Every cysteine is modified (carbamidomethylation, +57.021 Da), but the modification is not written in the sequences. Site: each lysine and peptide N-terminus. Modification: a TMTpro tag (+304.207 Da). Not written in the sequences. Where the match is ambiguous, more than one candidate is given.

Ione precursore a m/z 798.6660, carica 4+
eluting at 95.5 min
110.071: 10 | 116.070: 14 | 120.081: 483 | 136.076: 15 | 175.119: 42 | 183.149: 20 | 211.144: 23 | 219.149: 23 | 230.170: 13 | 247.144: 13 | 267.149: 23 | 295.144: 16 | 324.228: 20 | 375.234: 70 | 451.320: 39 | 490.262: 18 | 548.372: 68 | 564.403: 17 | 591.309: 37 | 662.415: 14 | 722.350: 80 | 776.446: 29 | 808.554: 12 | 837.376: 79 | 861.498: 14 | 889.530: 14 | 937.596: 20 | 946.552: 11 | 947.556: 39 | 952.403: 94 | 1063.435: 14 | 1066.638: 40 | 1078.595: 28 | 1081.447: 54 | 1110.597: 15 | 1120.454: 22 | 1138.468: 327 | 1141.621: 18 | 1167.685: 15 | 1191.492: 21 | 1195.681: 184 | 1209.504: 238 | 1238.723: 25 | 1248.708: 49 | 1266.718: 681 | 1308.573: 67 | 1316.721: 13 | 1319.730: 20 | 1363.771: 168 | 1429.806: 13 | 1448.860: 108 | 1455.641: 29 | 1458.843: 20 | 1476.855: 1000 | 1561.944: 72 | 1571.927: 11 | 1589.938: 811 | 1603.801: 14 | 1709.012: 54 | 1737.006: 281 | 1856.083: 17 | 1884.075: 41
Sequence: AKEEEAPLLFFVAGEDDMTDSLR
ID confidence: firm
Modified residues: only the fixed ones | Formula: C129[13C]14H225N29[15N]4O46S | Calculated mass: 3190.6353 Da | Intensity explained: 93% | Precursor neutral mass: 3190.635 Da
Matched peaks: 175.12 y(1); 375.23 y(3); 490.26 y(4); 591.31 y(5); 722.35 y(6); 837.38 y(7); 952.40 y(8); 1081.45 y(9); 1138.47 y(10); 1209.50 y(11); 1308.57 y(12); 1455.64 y(13); 808.55 b(2); 937.60 b(3); 1066.64 b(4); 1195.68 b(5); 1266.72 b(6); 1363.77 b(7); 1476.86 b(8); 1589.94 b(9); 1737.01 b(10); 1884.08 b(11); 1063.44 y(9)-H2O; 1120.45 y(10)-H2O; 1191.49 y(11)-H2O; 1248.71 b(6)-H2O; 1458.84 b(8)-H2O; 1571.93 b(9)-H2O; 1167.69 a(5); 1238.72 a(6); 1448.86 a(8); 1561.94 a(9); 1709.01 a(10); 1856.08 a(11); 183.15 internal PL-CO; 211.14 internal PL; 219.15 internal FV-CO; 247.14 internal FV; 267.15 internal FF-CO; 295.14 internal FF; 324.23 internal PLL; 120.08 F immonium

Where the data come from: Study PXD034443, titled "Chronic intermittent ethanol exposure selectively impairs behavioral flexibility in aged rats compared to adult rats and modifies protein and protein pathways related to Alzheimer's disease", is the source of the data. Origin (species): Rattus norvegicus. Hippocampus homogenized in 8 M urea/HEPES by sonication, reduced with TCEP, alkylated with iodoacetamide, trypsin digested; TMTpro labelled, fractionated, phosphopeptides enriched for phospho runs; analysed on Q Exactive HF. The proteins underwent trypsin digestion. Spectra were acquired on Q Exactive HF.